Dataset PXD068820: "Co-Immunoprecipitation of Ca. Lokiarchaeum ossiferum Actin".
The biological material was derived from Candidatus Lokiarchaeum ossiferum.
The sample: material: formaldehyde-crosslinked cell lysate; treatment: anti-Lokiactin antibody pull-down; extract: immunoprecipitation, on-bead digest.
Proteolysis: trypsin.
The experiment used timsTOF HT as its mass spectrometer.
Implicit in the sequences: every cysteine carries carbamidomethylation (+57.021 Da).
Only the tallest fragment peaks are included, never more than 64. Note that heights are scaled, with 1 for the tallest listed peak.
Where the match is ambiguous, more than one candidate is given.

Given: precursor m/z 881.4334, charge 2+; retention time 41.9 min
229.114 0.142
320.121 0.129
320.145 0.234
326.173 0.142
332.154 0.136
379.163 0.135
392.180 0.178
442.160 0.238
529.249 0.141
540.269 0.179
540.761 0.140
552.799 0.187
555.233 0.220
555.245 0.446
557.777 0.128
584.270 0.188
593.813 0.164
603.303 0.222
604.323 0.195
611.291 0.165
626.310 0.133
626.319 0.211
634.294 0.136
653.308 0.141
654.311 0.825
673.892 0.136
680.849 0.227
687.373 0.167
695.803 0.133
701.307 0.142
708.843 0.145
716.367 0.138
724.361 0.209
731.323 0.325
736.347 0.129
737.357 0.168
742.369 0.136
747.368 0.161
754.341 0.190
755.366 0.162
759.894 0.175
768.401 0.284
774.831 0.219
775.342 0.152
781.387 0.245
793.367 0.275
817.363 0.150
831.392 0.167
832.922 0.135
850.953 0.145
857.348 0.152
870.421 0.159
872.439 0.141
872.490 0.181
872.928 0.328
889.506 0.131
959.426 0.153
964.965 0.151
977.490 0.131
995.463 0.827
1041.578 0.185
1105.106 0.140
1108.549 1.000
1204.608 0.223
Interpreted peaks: int(DYL) 392.18, b3 442.16, b4 555.25, a5 626.32, b5 654.31, y7 736.35, y8 793.37, y10 995.46, y11 1108.55
ID: YDYLVITTGGQSSTEK
P(correct): 0.90
Molecular formula: C77H120N18O29 | Calculated monoisotopic mass: 1760.8469 Da | Error: +3.1 ppm | Share of listed intensity explained: 30% | Bonds covered: 6 of 15 | Taxon: Candidatus Lokiarchaeum | Residues whose order the peaks leave open: Y1-Y3, G10-K16